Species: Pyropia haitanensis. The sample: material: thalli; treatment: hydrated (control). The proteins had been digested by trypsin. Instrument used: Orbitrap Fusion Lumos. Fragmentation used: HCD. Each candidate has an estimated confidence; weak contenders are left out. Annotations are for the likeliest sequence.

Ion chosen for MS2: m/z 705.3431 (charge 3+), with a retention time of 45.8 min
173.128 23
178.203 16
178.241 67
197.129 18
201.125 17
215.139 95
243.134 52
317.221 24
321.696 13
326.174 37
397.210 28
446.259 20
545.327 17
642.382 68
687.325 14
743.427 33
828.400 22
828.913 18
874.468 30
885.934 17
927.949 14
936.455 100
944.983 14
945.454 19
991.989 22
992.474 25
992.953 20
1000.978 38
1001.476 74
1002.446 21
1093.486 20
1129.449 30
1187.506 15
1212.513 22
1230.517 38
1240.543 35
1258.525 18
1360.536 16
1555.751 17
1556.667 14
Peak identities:
y(3)+ +AVK 317.22
y(4)+ +E 446.26
y(5)+ +V 545.33
y(6)+ +P 642.38
y(6)++ 321.70
y(7)+ +T 743.43
y(8)+ +M 874.47
y(14)++ 828.40
y(15)++ +D 885.93
y(16)++ +T 936.46
y(17)++ +E 1000.98
b(2)+ +IE 243.13
b(9)+ 1093.49
b(10)+ +F 1240.54
y(16)-NH3++ 927.95
b(3)-H2O+ 326.17
a(2)+ 215.14
internal-PV 197.13
internal-PVEA 397.21
y(17)++ isotope 1001.48
Shortlist:
1. IETDTDRDFFMTPVEAVK [99%]
Modified residues: none; Elemental formula: C93H144N22O32S; Precursor error: +1.7 ppm; Explained intensity: 63%; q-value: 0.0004; Protein match: Uncharacterized protein (I4F81_007564, A0ACC3C4E2); Location: 220-237; Neutral mass: 2113.007 Da; Order not fixed by the main ion series: T5-F9, A16-K18